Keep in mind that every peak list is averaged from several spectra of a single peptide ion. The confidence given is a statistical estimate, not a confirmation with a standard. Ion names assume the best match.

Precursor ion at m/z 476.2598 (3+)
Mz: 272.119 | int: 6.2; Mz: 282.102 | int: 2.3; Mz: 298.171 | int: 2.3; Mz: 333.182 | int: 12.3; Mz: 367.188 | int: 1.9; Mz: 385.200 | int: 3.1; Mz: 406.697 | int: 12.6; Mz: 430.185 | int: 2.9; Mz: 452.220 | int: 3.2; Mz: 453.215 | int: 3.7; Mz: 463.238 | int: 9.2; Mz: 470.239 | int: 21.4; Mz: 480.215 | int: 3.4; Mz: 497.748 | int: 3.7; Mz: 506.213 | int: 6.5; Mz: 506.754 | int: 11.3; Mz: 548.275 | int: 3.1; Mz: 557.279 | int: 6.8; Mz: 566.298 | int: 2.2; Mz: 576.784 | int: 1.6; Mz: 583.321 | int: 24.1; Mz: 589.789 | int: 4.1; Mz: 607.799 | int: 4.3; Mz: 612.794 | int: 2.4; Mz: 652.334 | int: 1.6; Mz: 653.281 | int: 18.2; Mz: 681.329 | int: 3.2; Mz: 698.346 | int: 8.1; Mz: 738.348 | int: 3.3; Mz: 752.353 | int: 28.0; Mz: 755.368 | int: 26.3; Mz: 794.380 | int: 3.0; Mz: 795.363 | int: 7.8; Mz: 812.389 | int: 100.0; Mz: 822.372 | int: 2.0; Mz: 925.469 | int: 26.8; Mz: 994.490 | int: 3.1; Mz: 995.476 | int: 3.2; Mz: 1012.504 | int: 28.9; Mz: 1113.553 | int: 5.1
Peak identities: 333.182 [y(3)+ +SAR], 470.239 [y(4)+ +H], 583.321 [y(5)+ +L], 698.346 [y(6)+ +D], 755.368 [y(7)+ +G], 812.389 [y(8)+ +G], 406.697 [y(8)++], 925.469 [y(9)+ +L], 463.238 [y(9)++], 1012.504 [y(10)+ +S], 506.754 [y(10)++], 1113.553 [y(11)+ +T], 557.279 [y(11)++], 607.799 [y(12)++ +T], 453.215 [y(4)-NH3+], 566.298 [y(5)-NH3+], 738.348 [y(7)-NH3+], 794.380 [y(8)-H2O+], 795.363 [y(8)-NH3+], 994.490 [y(10)-H2O+], 995.476 [y(10)-NH3+], 497.748 [y(10)-H2O++], 548.275 [y(11)-H2O++]
Peptide candidates: {"VLTTSLGGDLHSAR": "99%"}
Mods: none | Formula: C60H103N19O21 | Theoretical neutral mass: 1425.7576 Da | Bond coverage: 10 of 13

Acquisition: Source organism: Zea mays. Fragmentation method: CID.